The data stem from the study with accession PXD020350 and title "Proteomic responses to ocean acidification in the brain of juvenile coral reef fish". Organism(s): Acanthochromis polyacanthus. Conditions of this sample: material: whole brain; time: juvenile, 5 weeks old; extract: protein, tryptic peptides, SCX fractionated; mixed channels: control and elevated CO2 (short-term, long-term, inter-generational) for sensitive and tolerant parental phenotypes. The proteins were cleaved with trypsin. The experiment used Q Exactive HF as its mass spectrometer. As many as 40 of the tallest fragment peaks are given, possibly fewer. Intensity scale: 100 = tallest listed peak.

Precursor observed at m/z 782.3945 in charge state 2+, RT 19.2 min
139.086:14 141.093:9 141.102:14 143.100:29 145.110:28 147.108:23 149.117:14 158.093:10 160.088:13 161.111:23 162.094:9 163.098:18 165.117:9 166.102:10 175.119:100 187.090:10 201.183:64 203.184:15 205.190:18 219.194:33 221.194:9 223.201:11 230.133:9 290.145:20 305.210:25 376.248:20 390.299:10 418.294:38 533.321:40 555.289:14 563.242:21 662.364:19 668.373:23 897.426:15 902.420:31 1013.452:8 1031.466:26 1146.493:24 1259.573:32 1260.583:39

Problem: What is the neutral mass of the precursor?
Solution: Subtract 1.00728 from the m/z and multiply the result by 2: 1562.774 Da.

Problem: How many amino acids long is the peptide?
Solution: 11 residues long.

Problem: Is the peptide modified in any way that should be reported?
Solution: Yep: an iTRAQ 8-plex tag on the N-terminus.

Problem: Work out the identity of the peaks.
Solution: 175.119 (y1+), 290.145 (y2+), 563.242 (y5+), 902.420 (y8+), 1031.466 (y9+), 1146.493 (y10+), 418.294 (b1+), 533.321 (b2+), 662.364 (b3+), 158.093 (y1-NH3+), 1013.452 (y9-H2O+), 390.299 (a1+), 305.210 (cleaved tag)

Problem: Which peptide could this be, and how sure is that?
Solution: (+304.21)-IDEPLEGSEDR
ID confidence: almost certain, 99%

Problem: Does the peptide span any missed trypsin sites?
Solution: No missed sites.

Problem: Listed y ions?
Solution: y1, y2, y5, y8, y9 and y10.